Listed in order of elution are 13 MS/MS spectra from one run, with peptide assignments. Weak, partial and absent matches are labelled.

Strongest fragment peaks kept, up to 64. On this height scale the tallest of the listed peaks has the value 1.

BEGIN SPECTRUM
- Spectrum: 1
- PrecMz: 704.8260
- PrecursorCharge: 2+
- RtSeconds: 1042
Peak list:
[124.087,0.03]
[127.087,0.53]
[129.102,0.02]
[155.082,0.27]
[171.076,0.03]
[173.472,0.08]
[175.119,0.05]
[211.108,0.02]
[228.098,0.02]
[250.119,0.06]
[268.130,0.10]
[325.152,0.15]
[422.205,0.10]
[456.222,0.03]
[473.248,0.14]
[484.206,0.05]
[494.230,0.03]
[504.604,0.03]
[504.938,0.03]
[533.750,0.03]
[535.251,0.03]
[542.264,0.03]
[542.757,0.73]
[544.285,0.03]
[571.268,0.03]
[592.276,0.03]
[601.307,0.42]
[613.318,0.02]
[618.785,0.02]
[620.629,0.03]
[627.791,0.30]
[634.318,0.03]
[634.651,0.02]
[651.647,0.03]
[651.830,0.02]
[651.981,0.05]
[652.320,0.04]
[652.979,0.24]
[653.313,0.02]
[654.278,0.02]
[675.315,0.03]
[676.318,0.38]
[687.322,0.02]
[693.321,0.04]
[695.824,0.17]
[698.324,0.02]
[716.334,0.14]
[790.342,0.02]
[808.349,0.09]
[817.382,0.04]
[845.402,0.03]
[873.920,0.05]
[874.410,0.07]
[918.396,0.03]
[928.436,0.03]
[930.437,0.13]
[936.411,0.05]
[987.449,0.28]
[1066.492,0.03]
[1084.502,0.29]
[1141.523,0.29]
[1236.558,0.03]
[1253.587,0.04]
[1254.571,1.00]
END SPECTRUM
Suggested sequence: GPP[+15.9949]GPTGANGP[+15.9949]P[+15.9949]GER
Estimated confidence: tentative
Also possible: none close
Peak labels:
- 1254.571: y13
- 542.757: y11++
- 127.087: a2
- 676.318: y14++
- 627.791: y13++
- 1141.523: y12
- 1084.502: y11
- 987.449: y10
- 155.082: b2
- 695.824: precursor-H2O++
- 325.152: b4
- 422.205: b5
- 268.130: b3
- 250.119: b3-H2O
- 175.119: y1
- 171.076: internal P[+15.9949]G
- 456.222: y4-H2O
- 1236.558: y13-H2O
- 533.750: y11-H2O++
- 494.230: y10++
- 918.396: b11-NH3
- 1066.492: y11-H2O
- 571.268: y12++
- 211.108: internal PP[+15.9949]
- 618.785: y13-H2O++

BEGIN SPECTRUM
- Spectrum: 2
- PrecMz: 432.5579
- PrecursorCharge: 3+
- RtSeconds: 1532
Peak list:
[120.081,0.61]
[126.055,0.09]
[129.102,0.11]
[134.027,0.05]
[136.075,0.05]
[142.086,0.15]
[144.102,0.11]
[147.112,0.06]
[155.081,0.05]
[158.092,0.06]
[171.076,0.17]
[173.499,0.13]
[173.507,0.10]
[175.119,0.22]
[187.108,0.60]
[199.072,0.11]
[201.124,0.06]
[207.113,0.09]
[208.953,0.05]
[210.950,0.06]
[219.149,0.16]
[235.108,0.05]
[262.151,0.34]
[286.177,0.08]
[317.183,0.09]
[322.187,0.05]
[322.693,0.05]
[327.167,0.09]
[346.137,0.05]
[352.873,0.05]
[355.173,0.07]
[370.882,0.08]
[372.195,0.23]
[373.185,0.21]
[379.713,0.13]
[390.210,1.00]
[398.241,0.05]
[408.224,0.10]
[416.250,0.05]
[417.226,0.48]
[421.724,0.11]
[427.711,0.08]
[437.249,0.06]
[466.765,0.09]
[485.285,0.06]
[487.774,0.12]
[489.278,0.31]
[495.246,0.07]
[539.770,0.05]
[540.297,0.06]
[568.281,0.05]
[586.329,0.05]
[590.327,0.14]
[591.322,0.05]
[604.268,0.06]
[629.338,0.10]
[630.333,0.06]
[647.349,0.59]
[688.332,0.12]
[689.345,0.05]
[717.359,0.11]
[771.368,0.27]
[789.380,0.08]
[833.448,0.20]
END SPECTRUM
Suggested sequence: ESFVK[+58.0055]GTVQSR
Estimated confidence: fair
Also possible: none close
Peak labels:
- 390.210: y3
- 120.081: imm(F)
- 647.349: y6
- 417.226: y7++
- 262.151: y2
- 489.278: y4
- 175.119: y1
- 373.185: y3-NH3
- 833.448: y7
- 590.327: y5
- 688.332: b6-H2O
- 199.072: b2-H2O
- 408.224: y7-H2O++
- 629.338: y6-H2O
- 466.765: y8++
- 207.113: internal SF-CO
- 789.380: b7-H2O
- 286.177: internal VK[+58.0055]
- 540.297: y9++
- 158.092: y1-NH3
- 201.124: internal TV
- 235.108: internal SF
- 346.137: b3-H2O

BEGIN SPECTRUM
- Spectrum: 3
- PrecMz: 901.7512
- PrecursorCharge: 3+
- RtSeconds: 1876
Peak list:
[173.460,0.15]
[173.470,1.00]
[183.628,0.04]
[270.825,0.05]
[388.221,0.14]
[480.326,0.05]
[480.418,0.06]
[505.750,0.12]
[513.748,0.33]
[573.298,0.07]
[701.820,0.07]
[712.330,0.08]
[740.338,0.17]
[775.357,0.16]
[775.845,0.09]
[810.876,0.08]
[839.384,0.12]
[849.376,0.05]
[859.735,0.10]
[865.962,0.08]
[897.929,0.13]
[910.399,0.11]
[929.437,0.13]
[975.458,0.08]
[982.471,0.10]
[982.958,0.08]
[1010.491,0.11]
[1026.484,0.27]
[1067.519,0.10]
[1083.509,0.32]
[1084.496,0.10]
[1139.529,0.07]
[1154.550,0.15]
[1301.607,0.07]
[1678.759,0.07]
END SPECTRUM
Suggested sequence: GAPGDRGEP[+15.9949]GPP[+15.9949]GPAGFAGPP[+15.9949]GADGQP[+15.9949]GAK
Estimated confidence: speculative
Also possible: none close
Peak labels:
- 513.748: y11++
- 1083.509: y12
- 1026.484: y11
- 740.338: b8
- 775.357: b17++
- 1154.550: y13
- 388.221: y4
- 929.437: y10
- 839.384: b19++
- 910.399: b10
- 982.471: y22++
- 810.876: b18++
- 701.820: b16++
- 1301.607: y14
- 1678.759: y19-H2O
- 573.298: y6

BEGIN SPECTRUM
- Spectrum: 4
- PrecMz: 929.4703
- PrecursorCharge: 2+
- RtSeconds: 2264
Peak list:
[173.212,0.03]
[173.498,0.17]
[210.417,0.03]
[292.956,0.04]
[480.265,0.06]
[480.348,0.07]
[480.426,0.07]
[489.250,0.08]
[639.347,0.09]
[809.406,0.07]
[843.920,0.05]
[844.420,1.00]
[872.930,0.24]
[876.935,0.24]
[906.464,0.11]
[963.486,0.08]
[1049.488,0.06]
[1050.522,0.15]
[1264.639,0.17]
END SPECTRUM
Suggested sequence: IGP[+15.9949]P[+15.9949]GPSGISGPP[+15.9949]GPP[+15.9949]GPAGK
Estimated confidence: speculative
Also possible: IGPP[+15.9949]GP[+15.9949]SGISGPP[+15.9949]GPP[+15.9949]GPAGK [speculative]
Too few site-determining ions to place the modification firmly.
Peak labels, assuming the first:
- 844.420: y19++
- 872.930: y20++
- 1050.522: y12
- 906.464: y10
- 639.347: y7
- 963.486: y11

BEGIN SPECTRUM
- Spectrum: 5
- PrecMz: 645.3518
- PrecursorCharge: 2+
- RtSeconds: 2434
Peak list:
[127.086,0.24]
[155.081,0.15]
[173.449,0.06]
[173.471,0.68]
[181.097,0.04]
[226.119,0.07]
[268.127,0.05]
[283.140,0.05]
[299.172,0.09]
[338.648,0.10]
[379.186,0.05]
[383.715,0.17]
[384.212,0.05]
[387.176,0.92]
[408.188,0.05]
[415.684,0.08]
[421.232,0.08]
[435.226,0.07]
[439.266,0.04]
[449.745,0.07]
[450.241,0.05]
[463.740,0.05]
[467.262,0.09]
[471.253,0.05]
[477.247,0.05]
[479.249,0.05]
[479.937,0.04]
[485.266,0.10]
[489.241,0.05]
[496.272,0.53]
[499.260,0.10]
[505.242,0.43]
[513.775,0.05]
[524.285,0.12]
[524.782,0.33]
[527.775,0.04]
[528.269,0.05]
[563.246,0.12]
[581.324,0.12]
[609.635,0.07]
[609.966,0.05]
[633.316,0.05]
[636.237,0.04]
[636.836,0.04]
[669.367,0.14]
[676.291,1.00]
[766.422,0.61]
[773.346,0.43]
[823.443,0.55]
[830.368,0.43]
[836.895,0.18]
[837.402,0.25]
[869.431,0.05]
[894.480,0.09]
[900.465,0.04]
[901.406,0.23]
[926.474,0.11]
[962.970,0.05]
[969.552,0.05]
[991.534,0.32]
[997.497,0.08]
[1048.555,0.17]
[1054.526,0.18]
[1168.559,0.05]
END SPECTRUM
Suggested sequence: GALGPAGPP[+15.9949]GGPGLR
Estimated confidence: speculative
Also possible: GALGPAGPPGGP[+15.9949]GLR [speculative]
Too few site-determining ions to place the modification firmly.
Peak labels, assuming the first:
- 766.422: y8
- 823.443: y9
- 496.272: y11++
- 524.782: y12++
- 991.534: y11
- 383.715: y8++
- 1048.555: y12
- 669.367: y7
- 581.324: y13++
- 524.285: b7
- 894.480: y10
- 299.172: b4
- 467.262: b6
- 226.119: internal GPA
- 283.140: internal GPAG
- 268.127: internal GPP[+15.9949]
- 439.266: a6
- 636.836: precursor-NH3++

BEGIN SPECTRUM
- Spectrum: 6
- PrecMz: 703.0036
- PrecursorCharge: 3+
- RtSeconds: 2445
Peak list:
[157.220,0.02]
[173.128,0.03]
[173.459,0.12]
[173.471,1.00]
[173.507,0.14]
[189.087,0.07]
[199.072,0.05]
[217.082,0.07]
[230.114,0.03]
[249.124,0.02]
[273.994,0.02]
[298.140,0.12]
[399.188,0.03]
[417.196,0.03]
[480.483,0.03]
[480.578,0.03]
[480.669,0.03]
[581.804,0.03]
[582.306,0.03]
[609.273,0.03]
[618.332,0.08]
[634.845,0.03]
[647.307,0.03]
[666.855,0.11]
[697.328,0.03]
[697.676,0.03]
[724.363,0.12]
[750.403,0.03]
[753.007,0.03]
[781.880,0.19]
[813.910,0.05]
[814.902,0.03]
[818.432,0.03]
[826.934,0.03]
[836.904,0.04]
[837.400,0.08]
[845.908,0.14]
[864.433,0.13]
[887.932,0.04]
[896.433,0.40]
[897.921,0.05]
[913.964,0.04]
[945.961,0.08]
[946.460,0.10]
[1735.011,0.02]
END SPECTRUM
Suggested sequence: DTVTQDN[+0.9840]GIRPSSLEQM[+15.9949]AK
Estimated confidence: fair
Also possible: DTVTQDN[+0.9840]GIRP[+15.9949]SSLEQMAK [speculative]
Too few site-determining ions to place the modification firmly.
Peak labels, assuming the first:
- 896.433: y16++
- 781.880: y14++
- 845.908: y15++
- 864.433: y16-CH4SO++
- 298.140: b3-H2O
- 724.363: y13++
- 666.855: y12++
- 946.460: y17++ isotope
- 837.400: y15-NH3++
- 945.961: y17++
- 189.087: a2
- 217.082: b2
- 199.072: b2-H2O
- 813.910: y15-CH4SO++
- 913.964: y17-CH4SO++
- 836.904: y15-H2O++
- 887.932: y16-NH3++
- 582.306: y10++ isotope
- 581.804: y10++
- 417.196: b4
- 697.328: precursor-NH3+++
- 399.188: b4-H2O
- 230.114: internal TQ

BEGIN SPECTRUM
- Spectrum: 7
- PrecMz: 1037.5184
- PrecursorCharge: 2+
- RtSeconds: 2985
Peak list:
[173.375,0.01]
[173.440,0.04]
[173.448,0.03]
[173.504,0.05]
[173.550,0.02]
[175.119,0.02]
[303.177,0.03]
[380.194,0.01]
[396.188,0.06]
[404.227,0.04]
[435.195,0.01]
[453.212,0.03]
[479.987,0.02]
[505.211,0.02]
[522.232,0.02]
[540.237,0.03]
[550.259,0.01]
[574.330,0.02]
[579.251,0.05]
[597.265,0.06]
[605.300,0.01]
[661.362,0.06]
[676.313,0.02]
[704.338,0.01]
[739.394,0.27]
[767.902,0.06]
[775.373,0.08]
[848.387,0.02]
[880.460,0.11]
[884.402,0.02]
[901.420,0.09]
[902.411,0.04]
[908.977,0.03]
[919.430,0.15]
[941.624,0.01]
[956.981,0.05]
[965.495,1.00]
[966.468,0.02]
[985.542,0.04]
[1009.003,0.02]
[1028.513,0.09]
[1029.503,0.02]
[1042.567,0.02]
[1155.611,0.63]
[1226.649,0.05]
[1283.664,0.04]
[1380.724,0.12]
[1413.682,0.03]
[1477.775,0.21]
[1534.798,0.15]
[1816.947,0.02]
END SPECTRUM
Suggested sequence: GSP[+15.9949]GPQGPPGAP[+15.9949]GPGGISGITGAR
Estimated confidence: good
Also possible: none close
Modified residues: oxidation on P3 and oxidation on P12
Matched intensity: 91%
Backbone bonds with an ion: 17 of 23
Peak labels:
- 965.495: y22++
- 1155.611: y13
- 739.394: y17++
- 1477.775: y17
- 919.430: b11
- 1534.798: y18
- 1380.724: y16
- 880.460: y20++
- 901.420: b11-H2O
- 1028.513: precursor-H2O++
- 597.265: b7
- 767.902: y18++
- 396.188: internal P[+15.9949]GPQ
- 661.362: y7
- 1226.649: y14
- 579.251: b7-H2O
- 956.981: y22-NH3++
- 985.542: y11
- 404.227: y4
- 902.411: b11-NH3
- 1283.664: y15
- 453.212: internal P[+15.9949]GPQG
- 303.177: y3
- 540.237: b6
- 1413.682: b17
- 908.977: y21++
- 522.232: b6-H2O
- 175.119: y1
- 1009.003: y23++
- 676.313: b8-H2O
- 574.330: y6
- 1042.567: y12
- 848.387: b10
- 1816.947: y21
- 380.194: internal PQGP
- 550.259: internal P[+15.9949]GPQGP

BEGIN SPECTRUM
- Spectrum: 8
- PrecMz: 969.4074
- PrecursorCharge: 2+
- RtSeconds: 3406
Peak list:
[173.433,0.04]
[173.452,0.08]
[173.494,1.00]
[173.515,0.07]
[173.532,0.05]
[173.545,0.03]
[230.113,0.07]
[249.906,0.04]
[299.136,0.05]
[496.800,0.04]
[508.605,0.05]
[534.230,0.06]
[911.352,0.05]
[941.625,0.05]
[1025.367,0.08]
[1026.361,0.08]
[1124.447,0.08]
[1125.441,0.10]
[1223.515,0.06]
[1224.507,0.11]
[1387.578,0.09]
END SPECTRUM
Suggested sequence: TQSYAYVVDSC[+58.0055]QPTC[+58.0055]R as its M+1 isotope
Estimated confidence: good
Also possible: none close
Modified residues: carboxymethylation on C11 and carboxymethylation on C15
Matched intensity: 21%
Backbone bonds with an ion: 5 of 15
Peak labels:
- 1125.441: y9 isotope
- 1025.367: y8
- 1124.447: y9
- 230.113: b2
- 534.230: y4
- 1223.515: y10
- 299.136: b3-H2O

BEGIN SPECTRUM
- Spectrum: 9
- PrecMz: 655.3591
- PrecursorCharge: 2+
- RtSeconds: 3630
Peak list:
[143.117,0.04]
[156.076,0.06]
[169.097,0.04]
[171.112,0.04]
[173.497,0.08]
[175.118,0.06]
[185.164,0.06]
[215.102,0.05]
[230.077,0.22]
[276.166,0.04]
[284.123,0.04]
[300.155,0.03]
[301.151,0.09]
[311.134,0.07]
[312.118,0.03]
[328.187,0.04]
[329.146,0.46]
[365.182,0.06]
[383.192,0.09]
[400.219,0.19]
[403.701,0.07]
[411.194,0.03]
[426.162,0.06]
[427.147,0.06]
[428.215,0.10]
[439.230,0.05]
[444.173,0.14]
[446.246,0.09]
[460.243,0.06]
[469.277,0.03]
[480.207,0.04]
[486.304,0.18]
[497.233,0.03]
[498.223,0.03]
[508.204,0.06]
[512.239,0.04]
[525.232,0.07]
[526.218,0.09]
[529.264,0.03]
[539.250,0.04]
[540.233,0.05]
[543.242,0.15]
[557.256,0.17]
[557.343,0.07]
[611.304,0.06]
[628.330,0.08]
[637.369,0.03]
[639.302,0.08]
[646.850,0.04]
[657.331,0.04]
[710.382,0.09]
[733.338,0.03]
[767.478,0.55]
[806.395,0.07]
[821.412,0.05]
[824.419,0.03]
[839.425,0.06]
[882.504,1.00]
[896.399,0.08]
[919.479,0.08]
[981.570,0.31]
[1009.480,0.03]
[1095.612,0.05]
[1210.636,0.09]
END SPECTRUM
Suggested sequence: VN[+0.9840]NVDLPAPITR
Estimated confidence: firm
Also possible: none close
Modified residues: deamidation on N2
Matched intensity: 69%
Backbone bonds with an ion: 9 of 11
Peak labels:
- 882.504: y8
- 767.478: y7
- 329.146: b3
- 981.570: y9
- 230.077: internal N[+0.9840]N
- 400.219: a4
- 486.304: y4
- 543.242: b5
- 444.173: internal N[+0.9840]NVD
- 428.215: b4
- 301.151: a3
- 526.218: b5-NH3
- 1210.636: y11
- 639.302: b6-NH3
- 557.343: y5
- 525.232: b5-H2O
- 311.134: b3-H2O
- 806.395: b8-H2O
- 175.118: y1
- 1095.612: y10
- 215.102: b2
- 169.097: internal PA
- 646.850: precursor-NH3++
- 328.187: internal VDL
- 276.166: y2
- 411.194: b4-NH3
- 824.419: b8
- 637.369: y6-NH3
- 312.118: b3-NH3
- 469.277: y4-NH3

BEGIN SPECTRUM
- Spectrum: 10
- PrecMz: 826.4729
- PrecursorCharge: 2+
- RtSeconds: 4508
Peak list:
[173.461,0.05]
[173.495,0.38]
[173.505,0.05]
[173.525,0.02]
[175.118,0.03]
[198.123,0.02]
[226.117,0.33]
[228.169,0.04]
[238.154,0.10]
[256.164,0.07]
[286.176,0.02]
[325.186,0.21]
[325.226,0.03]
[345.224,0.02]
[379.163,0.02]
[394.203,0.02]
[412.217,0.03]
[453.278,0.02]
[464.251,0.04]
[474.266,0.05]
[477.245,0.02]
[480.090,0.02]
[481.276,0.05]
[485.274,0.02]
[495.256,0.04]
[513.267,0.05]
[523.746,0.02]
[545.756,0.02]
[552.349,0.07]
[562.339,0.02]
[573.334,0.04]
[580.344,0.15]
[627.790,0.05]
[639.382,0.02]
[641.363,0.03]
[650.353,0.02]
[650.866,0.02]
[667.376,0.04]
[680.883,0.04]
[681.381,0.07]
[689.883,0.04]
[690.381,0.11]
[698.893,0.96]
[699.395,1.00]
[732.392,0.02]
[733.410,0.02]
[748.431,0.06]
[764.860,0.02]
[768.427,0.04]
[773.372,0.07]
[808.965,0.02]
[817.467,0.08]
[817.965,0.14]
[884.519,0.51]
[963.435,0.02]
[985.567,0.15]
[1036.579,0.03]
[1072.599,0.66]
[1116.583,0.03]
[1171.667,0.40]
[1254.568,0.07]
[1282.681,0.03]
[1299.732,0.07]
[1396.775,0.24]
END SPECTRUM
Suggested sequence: K[+27.9949]VPQVSTPTLVEVAR
Estimated confidence: tentative
Also possible: [+27.9949]-KVPQVSTPTLVEVAR [speculative]
Too few site-determining ions to place the modification firmly.
Peak labels, assuming the first:
- 699.395: y13++ isotope
- 698.893: y13++
- 1072.599: y10
- 884.519: y8
- 1171.667: y11
- 226.117: internal PQ
- 1396.775: y13
- 325.186: internal VPQ
- 985.567: y9
- 580.344: b5
- 817.965: precursor-NH3++
- 690.381: y13-NH3++
- 238.154: b2-H2O
- 817.467: precursor-H2O++
- 552.349: a5
- 256.164: b2
- 1299.732: y12
- 748.431: y14++
- 481.276: b4
- 513.267: internal PQVST
- 474.266: y4
- 768.427: b7
- 689.883: y13-H2O++
- 228.169: a2
- 667.376: b6
- 464.251: b4-NH3
- 573.334: y5
- 412.217: internal PQVS
- 175.118: y1
- 325.226: a3
- 641.363: y12-H2O++
- 345.224: y3
- 639.382: a6
- 198.123: internal PQ-CO
- 453.278: a4
- 562.339: b5-H2O
- 650.353: b6-NH3

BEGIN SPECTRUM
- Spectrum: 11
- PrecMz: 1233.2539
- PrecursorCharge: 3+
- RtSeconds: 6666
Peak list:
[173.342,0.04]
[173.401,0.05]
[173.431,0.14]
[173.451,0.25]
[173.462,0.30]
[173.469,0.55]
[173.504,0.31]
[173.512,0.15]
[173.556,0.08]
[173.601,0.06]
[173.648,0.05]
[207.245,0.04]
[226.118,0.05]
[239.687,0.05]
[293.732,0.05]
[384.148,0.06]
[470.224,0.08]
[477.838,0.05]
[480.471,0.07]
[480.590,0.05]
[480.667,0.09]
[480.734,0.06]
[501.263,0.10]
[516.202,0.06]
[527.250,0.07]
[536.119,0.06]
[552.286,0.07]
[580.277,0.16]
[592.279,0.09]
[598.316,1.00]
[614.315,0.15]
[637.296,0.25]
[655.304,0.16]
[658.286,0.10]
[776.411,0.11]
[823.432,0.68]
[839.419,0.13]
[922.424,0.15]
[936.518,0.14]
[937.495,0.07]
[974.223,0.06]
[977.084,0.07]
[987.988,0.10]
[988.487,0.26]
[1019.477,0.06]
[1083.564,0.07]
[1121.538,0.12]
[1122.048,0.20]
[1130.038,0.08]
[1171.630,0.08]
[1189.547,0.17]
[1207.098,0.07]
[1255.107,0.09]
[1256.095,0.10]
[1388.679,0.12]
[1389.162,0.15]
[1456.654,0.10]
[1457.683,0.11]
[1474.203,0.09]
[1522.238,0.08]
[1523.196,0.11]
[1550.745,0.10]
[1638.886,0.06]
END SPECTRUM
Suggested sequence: TGDAGPVGPP[+15.9949]GPP[+15.9949]GP[+15.9949]PGP[+15.9949]PGPPSGGFDFSFLPQPPQEK
Estimated confidence: speculative
Also possible: TGDAGPVGP[+15.9949]PGPP[+15.9949]GPP[+15.9949]GP[+15.9949]PGPPSGGFDFSFLPQPPQEK [speculative]; TGDAGPVGP[+15.9949]PGPP[+15.9949]GP[+15.9949]PGPP[+15.9949]GPPSGGFDFSFLPQPPQEK [speculative]
Too few site-determining ions to place the modification firmly.
Peak labels, assuming the first:
- 598.316: y5
- 823.432: y7
- 637.296: b8-H2O
- 1122.048: y21++ isotope
- 1189.547: b14
- 655.304: b8
- 580.277: b7-H2O
- 922.424: b11
- 936.518: y8
- 1121.538: y21++
- 1388.679: y27++
- 1456.654: b17
- 501.263: y4
- 1550.745: y31++
- 987.988: y18++
- 1255.107: y24++
- 1522.238: y30++
- 1083.564: y9
- 1019.477: b12
- 384.148: b5-H2O
- 226.118: internal PQ

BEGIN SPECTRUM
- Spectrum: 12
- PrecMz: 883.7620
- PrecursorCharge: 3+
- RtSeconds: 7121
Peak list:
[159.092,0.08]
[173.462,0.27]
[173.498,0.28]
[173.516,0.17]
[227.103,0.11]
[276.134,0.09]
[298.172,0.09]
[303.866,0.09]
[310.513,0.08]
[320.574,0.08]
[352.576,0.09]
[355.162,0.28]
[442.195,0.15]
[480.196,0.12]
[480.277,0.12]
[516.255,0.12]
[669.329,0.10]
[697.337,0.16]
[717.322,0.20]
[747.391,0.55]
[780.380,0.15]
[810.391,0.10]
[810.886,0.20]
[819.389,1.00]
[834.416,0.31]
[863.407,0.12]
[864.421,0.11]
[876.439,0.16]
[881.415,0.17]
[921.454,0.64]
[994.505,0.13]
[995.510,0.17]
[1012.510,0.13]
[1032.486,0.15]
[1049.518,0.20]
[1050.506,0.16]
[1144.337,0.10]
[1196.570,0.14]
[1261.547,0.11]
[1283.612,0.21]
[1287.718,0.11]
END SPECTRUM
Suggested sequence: YSFWLTTIPEQSFQSSP[+15.9949]SADTLK
Estimated confidence: speculative
Also possible: none close
Peak labels:
- 819.389: y15++
- 921.454: y9
- 747.391: y7
- 834.416: y8
- 355.162: internal PEQ
- 1283.612: y12
- 717.322: internal PEQSFQ
- 1049.518: y10
- 881.415: b7-H2O
- 995.510: b8-H2O isotope
- 697.337: b5
- 780.380: b6-H2O
- 442.195: internal PEQS
- 1032.486: y10-NH3
- 1196.570: y11
- 994.505: b8-H2O
- 1012.510: b8
- 516.255: y10-H2O++
- 227.103: internal PE
- 810.391: y15-H2O++
- 276.134: internal FQ
- 159.092: imm(W)

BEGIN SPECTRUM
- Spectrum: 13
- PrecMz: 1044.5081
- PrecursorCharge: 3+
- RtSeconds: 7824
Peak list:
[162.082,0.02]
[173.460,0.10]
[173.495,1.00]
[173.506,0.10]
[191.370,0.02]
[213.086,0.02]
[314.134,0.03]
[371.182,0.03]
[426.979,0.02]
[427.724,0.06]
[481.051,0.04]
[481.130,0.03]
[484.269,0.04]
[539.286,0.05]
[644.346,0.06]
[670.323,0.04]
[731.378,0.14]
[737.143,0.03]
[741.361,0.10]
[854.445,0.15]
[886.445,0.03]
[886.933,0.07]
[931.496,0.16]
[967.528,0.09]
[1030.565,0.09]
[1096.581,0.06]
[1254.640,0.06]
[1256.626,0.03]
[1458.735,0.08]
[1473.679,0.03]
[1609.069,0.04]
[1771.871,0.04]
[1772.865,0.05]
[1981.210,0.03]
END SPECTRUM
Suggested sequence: NIERINNEIDQLM[+15.9949]N[+0.9840]QMQQIETQQRK
Estimated confidence: speculative
Also possible: NIERINNEIDQLM[+15.9949]NQMQ[+0.9840]QIETQQRK [speculative]; NIERINNEIDQLM[+15.9949]NQ[+0.9840]MQQIETQQRK [speculative]
Peak labels, assuming the first:
- 854.445: b7
- 1030.565: y8
- 427.724: b7++
- 1096.581: b9
- 670.323: b11++

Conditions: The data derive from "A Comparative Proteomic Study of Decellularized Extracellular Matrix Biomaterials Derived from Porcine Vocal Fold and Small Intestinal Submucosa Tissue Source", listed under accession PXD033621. The sample was sourced from Sus scrofa. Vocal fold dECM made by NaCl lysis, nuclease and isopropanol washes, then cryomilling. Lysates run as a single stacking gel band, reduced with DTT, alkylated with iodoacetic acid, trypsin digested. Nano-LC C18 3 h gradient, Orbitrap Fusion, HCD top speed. Experimental condition: material: vocal fold; treatment: native (not decellularized). Proteins were subjected to digestion with trypsin. MS instrument: Orbitrap Fusion.